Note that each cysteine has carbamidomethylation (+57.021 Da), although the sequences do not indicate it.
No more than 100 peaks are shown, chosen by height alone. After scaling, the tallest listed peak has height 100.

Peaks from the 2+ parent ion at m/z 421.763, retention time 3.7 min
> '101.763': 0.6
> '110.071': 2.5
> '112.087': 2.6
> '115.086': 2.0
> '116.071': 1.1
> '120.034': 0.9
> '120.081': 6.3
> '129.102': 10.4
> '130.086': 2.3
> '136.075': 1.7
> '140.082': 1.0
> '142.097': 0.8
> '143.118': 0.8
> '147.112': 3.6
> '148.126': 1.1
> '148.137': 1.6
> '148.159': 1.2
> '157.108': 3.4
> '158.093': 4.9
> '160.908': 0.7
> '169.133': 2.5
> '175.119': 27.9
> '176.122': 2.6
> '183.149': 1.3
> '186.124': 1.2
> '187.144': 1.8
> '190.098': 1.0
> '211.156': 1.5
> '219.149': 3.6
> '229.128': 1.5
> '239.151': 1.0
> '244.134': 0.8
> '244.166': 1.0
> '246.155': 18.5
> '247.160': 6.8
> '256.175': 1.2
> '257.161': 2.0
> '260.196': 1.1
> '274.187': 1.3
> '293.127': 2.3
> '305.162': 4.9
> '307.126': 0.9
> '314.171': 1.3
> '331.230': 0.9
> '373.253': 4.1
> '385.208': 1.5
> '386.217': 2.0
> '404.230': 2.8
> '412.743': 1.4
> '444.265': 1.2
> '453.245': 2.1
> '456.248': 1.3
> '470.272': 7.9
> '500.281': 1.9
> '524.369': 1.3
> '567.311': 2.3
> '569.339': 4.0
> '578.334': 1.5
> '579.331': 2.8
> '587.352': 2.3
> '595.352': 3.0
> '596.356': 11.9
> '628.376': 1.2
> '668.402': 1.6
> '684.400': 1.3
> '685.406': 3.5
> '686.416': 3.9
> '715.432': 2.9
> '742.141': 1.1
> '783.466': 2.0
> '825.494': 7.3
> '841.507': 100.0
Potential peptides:
1. RELAVVR (95%)
Theoretical neutral mass: 841.5134 Da
Backbone bonds with an ion: 4 of 6
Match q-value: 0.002
Measured neutral mass: 841.511 Da
Identified fragments:
y(1): 175.119
b(4): 470.272
y(1)-17: 158.093
y(3): 373.253
b(5): 569.339
y(6): 686.416
y(1)-18: 157.108
y(1) iso1: 176.122
imm. R-17: 112.087
b(4)-17: 453.245
y(2)-17: 257.161
b(6): 668.402
y(2): 274.187
y(2)-18: 256.175

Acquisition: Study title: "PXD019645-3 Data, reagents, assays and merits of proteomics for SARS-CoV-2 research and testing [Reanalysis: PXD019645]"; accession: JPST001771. Experimental condition: material: cells. The proteins had been digested by trypsin. MS instrument: Orbitrap Fusion Lumos.